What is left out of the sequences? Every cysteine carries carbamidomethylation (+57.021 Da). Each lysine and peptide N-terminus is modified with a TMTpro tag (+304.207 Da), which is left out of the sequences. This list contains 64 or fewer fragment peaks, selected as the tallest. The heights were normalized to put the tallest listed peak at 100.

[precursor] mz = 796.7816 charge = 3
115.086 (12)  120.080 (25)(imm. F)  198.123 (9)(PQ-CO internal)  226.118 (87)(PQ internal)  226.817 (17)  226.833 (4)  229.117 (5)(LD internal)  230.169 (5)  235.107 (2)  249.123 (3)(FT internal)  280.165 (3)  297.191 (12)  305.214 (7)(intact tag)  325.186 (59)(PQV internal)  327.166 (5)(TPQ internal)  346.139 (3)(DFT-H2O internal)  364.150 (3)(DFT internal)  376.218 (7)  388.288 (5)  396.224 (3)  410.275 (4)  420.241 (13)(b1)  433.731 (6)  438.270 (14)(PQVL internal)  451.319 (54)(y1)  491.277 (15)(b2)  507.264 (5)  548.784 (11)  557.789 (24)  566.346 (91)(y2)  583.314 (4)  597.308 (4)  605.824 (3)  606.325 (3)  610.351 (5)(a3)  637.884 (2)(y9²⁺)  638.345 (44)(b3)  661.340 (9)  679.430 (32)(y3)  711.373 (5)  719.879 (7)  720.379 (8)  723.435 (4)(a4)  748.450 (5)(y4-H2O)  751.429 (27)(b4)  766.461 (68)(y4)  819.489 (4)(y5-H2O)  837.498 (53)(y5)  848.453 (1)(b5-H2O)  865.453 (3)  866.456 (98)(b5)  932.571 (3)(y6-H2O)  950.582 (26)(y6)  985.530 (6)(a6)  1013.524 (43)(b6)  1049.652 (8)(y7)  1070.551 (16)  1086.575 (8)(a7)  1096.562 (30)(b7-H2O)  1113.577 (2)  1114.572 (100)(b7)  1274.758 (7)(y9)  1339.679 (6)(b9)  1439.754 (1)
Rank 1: DAFLDFTPQVLASLDK
Reliability: 99%
Mods: only the fixed ones | Molecular formula: C98[13C]14H176N20[15N]4O32 | Monoisotopic mass: 2387.3234 Da | Matched intensity: 84% | Bond coverage: 14 of 15 | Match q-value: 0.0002 | Residues whose order the peaks leave open: P8-Q9

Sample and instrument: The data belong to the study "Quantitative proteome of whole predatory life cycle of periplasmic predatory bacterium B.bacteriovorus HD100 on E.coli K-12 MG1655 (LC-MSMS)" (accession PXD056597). The sample was taken from Bdellovibrio bacteriovorus HD100. The sample: strain: HD100 and K-12 MG1655; material: cell pellet; genotype: wild type; medium: Ca/HEPES buffer. Proteins were digested with trypsin. Instrument for these spectra: Orbitrap Fusion Lumos.